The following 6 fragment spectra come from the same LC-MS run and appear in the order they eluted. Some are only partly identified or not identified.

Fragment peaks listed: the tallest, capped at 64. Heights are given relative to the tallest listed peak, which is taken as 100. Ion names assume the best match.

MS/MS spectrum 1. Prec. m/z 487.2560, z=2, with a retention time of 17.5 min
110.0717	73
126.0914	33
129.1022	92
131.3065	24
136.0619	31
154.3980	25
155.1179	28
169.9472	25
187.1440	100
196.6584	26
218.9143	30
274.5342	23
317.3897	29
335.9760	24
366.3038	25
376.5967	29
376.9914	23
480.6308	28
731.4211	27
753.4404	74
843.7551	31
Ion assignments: no ion series assigned
Top candidate: none found

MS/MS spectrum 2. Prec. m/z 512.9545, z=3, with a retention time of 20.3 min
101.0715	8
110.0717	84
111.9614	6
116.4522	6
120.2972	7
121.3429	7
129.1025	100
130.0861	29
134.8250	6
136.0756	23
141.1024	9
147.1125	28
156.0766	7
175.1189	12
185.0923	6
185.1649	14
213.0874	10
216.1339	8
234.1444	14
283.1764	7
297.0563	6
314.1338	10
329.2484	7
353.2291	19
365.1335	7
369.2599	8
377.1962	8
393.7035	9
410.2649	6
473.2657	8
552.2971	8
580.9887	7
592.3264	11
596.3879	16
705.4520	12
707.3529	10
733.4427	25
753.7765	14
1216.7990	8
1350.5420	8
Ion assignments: y1 at 147.1125; y2 at 234.1444; y6 at 592.3264; y7 at 707.3529; b3 at 369.2599; b5 at 596.3879; b6 at 733.4427; b8(2+) at 473.2657; b10(2+) at 552.2971; y1-H2O at 129.1025; y1-NH3 at 130.0861; y2-H2O at 216.1339; y8-H2O(2+) at 393.7035; a2 at 185.1649; a6 at 705.4520; int(PD-CO) at 185.0923; int(PD) at 213.0874; int(PDT) at 314.1338; imm. Q at 101.0715; imm. H at 110.0717
Top candidate: VLRQVHPDTGISSK
Confidence: 99%
Mods: none
Calculated monoisotopic mass: 1535.8420 Da
Error: -0.2 ppm
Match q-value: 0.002
Stretches of unproven order: V1-R3, Q4-V5, T9-G10, I11-S12

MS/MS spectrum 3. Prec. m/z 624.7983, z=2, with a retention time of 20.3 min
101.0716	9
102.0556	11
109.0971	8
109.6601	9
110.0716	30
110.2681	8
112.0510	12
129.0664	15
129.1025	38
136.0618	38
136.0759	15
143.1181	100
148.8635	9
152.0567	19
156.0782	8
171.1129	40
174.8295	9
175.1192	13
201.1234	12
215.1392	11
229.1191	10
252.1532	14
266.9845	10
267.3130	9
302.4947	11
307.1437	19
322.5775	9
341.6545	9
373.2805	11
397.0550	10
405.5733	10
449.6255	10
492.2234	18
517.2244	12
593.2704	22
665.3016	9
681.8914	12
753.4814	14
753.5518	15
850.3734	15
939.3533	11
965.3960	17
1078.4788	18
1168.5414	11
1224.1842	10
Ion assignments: y2 at 307.1437; y4 at 492.2234; y5 at 593.2704; y7 at 850.3734; y8 at 965.3960; y9 at 1078.4788; b2 at 171.1129; y1-H2O at 129.1025; a2 at 143.1181; imm. Q at 101.0716; imm. E at 102.0556
Top candidate: AVLDEQTGQC(cam)K
Confidence: 98%
Mods: carbamidomethylation on C10
Calculated monoisotopic mass: 1247.5816 Da
Error: +0.4 ppm
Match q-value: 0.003
Stretches of unproven order: A1-V2, E5-Q6, G8-Q9, C10-K11

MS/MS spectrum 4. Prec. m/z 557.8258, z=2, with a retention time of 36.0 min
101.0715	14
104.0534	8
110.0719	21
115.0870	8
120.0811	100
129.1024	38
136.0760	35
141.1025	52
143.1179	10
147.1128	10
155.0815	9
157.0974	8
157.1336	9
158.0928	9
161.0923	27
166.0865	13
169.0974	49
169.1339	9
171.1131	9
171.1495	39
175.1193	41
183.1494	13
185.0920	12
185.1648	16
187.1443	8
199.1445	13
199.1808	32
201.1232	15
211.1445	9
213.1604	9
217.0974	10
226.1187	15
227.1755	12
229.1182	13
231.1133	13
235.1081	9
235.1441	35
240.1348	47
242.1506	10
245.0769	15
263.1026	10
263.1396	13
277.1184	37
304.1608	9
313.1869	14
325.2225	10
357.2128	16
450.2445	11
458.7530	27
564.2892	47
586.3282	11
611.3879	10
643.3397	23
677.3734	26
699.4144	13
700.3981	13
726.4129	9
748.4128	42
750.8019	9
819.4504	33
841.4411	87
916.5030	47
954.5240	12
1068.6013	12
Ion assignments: y1 at 175.1193; y4 at 450.2445; y5 at 564.2892; y6 at 677.3734; y7 at 748.4128; y8 at 819.4504; y9 at 916.5030; y9(2+) at 458.7530; b2 at 199.1445; y1-NH3 at 158.0928; a2 at 171.1495; int(PAA) at 240.1348; imm. F at 120.0811
Top candidate: VVPAAINAFGR
Confidence: 90%
Mods: none
Calculated monoisotopic mass: 1113.6295 Da
Error: +6.8 ppm
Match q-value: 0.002
Stretches of unproven order: A8-G10

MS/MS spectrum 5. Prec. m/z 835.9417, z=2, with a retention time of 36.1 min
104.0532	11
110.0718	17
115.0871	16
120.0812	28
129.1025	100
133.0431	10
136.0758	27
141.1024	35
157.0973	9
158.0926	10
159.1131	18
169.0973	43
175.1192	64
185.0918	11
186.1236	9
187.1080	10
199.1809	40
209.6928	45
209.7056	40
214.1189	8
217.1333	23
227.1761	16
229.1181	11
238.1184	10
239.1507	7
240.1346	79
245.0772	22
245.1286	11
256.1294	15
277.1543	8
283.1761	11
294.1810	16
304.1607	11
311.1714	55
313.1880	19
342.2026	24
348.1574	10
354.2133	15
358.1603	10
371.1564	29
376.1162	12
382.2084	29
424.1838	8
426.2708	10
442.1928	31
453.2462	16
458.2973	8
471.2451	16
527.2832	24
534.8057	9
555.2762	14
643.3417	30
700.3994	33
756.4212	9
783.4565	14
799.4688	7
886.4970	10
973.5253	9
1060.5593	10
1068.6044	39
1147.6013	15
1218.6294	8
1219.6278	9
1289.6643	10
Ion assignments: y1 at 175.1192; y6 at 700.3994; y7 at 799.4688; y8 at 886.4970; y9 at 973.5253; y10 at 1060.5593; y11 at 1147.6013; y12 at 1218.6294; y13 at 1289.6643; b3 at 240.1346; b4 at 311.1714; b5 at 382.2084; b6 at 453.2462; y1-NH3 at 158.0926; a2 at 115.0871; a4 at 283.1761; a5 at 354.2133; int(AAA) at 214.1189; y12 13C at 1219.6278
Top candidate: AAPAAAASSSSVPSLLDR
Confidence: 98%
Mods: none
Calculated monoisotopic mass: 1669.8635 Da
Error: +3.2 ppm
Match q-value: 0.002
Stretches of unproven order: A1-P3, P13-D17
Probably mixed in: LIDEMPSKIPIEER [z=2] - b2 at 227.1761; y2 at 304.1607; b3 at 342.2026; b4 at 471.2451; y5 at 643.3417; y6 at 756.4212; y9 at 1068.6044

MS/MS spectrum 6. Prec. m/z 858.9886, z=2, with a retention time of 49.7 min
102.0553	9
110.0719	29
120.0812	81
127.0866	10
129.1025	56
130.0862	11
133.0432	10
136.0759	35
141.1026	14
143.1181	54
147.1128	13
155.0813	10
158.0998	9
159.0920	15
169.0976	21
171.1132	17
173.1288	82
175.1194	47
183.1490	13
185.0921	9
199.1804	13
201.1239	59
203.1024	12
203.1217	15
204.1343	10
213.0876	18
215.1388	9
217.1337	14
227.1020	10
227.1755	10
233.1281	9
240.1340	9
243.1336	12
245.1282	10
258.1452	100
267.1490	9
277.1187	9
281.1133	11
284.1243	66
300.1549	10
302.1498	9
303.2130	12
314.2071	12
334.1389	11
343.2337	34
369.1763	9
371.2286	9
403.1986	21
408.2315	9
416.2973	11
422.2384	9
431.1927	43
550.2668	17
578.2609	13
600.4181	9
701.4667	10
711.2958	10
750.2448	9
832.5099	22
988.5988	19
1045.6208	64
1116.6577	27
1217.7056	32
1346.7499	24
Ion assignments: no ion series assigned
Top candidate: no confident match

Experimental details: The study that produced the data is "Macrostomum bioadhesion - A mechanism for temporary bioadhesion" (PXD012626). The sample under study is from Macrostomum lignano. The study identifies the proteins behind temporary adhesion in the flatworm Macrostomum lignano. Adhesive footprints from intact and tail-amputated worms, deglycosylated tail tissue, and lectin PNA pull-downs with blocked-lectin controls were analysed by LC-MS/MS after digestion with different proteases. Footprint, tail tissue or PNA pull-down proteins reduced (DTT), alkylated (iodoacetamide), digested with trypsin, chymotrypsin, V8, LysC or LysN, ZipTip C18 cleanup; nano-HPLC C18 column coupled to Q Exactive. Recorded for this sample: strain: DV1. Cleavage enzyme: trypsin. Setup: Q Exactive, HCD.